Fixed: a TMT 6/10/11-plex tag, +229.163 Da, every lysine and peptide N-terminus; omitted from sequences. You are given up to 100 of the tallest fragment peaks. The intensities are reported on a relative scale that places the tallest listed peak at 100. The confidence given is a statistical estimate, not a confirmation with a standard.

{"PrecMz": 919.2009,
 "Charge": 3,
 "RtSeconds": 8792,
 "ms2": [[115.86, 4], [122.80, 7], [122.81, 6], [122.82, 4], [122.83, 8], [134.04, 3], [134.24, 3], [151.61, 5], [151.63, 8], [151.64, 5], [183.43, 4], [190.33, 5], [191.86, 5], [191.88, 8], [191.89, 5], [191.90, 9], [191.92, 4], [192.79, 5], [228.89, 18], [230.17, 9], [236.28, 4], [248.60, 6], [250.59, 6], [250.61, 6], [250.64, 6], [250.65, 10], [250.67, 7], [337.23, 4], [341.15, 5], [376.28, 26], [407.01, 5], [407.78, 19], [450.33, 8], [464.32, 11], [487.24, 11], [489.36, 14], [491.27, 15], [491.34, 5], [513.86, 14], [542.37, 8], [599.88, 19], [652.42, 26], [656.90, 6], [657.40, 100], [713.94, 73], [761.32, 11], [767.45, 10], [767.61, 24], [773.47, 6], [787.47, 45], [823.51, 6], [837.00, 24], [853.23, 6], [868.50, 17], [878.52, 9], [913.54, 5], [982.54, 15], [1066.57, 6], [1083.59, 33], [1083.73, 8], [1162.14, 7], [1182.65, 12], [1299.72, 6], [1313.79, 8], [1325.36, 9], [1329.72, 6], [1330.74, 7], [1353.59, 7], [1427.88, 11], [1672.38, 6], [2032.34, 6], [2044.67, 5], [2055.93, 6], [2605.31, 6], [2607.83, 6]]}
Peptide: KVQIVGDDLFVTNTDYLK
Chance of being right: 99%
Theoretical neutral mass: 2754.5776 Da; Precursor mass error: +1.2 ppm; Intensity explained: 59%; Species: Lacticaseibacillus rhamnosus; Termini: one end was not made by the enzyme; Residues the ladder does not order: K1-Q3
Ions assigned: 376.28 y1; 489.36 y2; 652.42 y3; 767.45 y4; 868.50 y5; 982.54 y6; 1083.59 y7; 1182.65 y8; 1329.72 y9; 407.78 b3²⁺; 464.32 b4²⁺; 513.86 b5²⁺; 1083.73 b6; 542.37 b6²⁺; 599.88 b7²⁺; 1313.79 b8; 657.40 b8²⁺; 713.94 b9²⁺; 787.47 b10²⁺; 837.00 b11²⁺; 1066.57 y7-NH3; 878.52 b12-H2O²⁺; 230.17 intact tag

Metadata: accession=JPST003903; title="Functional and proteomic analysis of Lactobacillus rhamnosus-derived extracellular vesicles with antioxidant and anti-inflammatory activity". The sample analysed here came from Lacticaseibacillus rhamnosus. Sample details: strain: BS-Pro-8 (KCTC 15876BP); material: bacterial vesicles (extracellular vesicles and cell-derived vesicles, pooled); method: TMT 6-plex, nano-LC C18, Orbitrap Exploris 480; tmt channels: extracellular vesicles and cell-derived vesicles. Digestion: trypsin. Fragmented by HCD.